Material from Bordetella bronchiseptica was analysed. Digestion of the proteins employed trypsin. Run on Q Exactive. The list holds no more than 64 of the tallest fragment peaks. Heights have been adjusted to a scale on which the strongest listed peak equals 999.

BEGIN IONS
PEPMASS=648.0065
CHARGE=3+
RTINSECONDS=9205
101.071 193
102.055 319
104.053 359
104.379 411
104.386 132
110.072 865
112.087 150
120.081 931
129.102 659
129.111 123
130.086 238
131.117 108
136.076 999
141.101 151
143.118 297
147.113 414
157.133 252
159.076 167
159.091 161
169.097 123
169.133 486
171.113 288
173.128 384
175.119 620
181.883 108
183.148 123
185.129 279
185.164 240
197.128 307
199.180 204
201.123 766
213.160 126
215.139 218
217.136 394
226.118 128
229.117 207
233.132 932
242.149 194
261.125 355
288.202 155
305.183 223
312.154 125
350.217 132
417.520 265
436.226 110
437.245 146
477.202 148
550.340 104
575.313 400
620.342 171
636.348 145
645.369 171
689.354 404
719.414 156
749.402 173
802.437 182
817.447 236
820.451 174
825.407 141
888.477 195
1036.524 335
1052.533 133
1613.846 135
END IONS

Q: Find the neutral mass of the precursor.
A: 1940.998 Da. Working: subtract the proton mass 1.00728 from the m/z, then multiply by 3.

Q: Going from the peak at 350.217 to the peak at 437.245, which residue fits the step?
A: The residue matching the gap of 87.028 is serine (S), residue mass 87.032.

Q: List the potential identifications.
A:
  LVHSIITNDM[Oxidation]LNGETIR (almost certain, 99%)

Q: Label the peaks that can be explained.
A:
- 175.12: y(1)
- 288.20: y(2)
- 575.31: y(5)
- 689.35: y(6)
- 802.44: y(7)
- 213.16: b(2)
- 350.22: b(3)
- 437.25: b(4)
- 550.34: b(5)
- 185.16: a(2)
- 102.06: E immonium
- 104.05: M immonium
- 110.07: H immonium
- 112.09: R-NH3 immonium

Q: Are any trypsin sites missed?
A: None were missed.

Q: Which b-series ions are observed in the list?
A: b2, b3, b4 and b5.